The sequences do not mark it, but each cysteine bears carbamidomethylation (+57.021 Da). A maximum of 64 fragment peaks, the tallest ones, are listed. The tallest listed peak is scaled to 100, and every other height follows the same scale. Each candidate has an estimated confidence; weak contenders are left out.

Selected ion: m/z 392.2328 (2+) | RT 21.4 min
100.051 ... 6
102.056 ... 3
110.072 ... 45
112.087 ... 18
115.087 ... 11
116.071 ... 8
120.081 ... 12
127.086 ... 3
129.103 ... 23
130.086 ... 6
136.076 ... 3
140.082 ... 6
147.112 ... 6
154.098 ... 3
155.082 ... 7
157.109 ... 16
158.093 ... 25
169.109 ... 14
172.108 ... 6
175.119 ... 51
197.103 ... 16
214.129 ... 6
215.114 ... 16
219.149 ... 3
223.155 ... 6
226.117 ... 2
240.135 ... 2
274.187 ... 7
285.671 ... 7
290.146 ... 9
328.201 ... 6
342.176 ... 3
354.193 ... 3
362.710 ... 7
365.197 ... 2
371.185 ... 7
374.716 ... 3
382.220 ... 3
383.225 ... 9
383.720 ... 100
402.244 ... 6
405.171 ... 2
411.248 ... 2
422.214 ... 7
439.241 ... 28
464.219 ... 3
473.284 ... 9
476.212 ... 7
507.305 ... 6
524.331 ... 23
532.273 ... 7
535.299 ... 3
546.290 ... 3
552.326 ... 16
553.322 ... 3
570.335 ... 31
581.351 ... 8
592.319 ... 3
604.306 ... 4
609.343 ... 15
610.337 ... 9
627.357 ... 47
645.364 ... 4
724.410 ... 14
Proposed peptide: RGPAGIGR [99%]
Mods: none
Calculated monoisotopic mass: 782.4511 Da
Mass error: -0.1 ppm
Matched intensity: 66%
Bonds covered: 7 of 7
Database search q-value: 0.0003
Taxon: Homo sapiens
Observed mass: 782.451 Da
Order taken from the database: none
Ions assigned: 112.09 = immonium R-NH3; 127.09 = internal GP-CO; 155.08 = internal GP; 157.11 = y1-H2O; 158.09 = y1-NH3; 175.12 = y1; 197.10 = b2-NH3; 214.13 = b2; 215.11 = y2-NH3; 226.12 = internal GPA; 285.67 = y6(2+); 328.20 = y3-NH3; 365.20 = b4-NH3; 382.22 = b4; 383.23 = p-H2O(2+); 383.72 = p-NH3(2+); 402.24 = y4; 411.25 = a5; 422.21 = b5-NH3; 439.24 = b5; 473.28 = y5; 524.33 = a6; 535.30 = b6-NH3; 552.33 = b6; 570.34 = y6; 581.35 = a7; 592.32 = b7-NH3; 609.34 = b7; 610.34 = y7-NH3; 627.36 = y7

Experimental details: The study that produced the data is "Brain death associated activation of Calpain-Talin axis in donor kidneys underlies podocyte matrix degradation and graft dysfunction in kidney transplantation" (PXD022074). Taxonomy: Homo sapiens. Sample details: run type: fraction series; material: kidney cortex biopsy, pooled; fraction: gel slice 10. Protease used: trypsin. The data come from Q Exactive HF.